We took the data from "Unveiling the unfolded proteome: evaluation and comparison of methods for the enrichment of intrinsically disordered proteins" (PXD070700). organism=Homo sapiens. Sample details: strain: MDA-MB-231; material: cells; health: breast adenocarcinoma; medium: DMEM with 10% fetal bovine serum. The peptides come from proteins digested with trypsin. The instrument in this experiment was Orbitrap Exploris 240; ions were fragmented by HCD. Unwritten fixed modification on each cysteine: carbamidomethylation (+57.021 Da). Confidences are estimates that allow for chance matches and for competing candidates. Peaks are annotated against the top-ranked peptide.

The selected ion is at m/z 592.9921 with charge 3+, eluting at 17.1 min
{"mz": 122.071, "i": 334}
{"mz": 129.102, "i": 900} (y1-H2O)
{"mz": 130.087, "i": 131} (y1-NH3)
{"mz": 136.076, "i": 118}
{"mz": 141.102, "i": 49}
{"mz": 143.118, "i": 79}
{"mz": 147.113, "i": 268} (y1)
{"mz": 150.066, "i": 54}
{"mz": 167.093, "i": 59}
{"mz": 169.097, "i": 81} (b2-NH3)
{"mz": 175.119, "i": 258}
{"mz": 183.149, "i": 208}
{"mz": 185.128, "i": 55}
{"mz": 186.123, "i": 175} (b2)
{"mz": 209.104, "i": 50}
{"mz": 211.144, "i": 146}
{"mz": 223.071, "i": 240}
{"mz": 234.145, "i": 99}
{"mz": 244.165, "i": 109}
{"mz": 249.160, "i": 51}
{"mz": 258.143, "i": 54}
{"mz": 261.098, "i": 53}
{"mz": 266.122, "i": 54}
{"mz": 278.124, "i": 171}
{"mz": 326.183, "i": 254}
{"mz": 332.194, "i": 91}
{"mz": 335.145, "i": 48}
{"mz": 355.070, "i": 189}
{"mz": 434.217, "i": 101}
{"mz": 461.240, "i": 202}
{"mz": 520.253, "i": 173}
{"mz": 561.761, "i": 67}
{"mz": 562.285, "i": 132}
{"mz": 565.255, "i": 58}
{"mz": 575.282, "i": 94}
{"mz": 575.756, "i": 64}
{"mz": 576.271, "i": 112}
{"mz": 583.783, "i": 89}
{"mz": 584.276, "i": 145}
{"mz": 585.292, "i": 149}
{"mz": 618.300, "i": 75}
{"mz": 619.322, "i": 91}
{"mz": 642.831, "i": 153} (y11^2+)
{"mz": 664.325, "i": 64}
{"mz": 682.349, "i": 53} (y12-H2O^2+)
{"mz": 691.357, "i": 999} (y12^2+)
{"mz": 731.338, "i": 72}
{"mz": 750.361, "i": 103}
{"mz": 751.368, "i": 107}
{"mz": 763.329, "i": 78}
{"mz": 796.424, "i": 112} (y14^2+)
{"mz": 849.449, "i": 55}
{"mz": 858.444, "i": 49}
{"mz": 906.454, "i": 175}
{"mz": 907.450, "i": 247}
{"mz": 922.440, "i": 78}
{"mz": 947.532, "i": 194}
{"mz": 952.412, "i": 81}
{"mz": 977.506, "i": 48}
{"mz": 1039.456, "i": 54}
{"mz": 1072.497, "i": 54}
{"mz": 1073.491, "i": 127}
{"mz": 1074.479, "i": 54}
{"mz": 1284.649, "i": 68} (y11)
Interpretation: GKPLPPGEEERNNVLK
Est. probability: 90%
Monoisotopic mass: 1775.9530 Da | Error: +0.8 ppm | Bond coverage: 4 of 15 | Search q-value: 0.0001 | Source protein: Zinc finger protein 185 (ZNF185, O15231) | Stretches of unproven order: G1-K2, P3-L4, P6-L15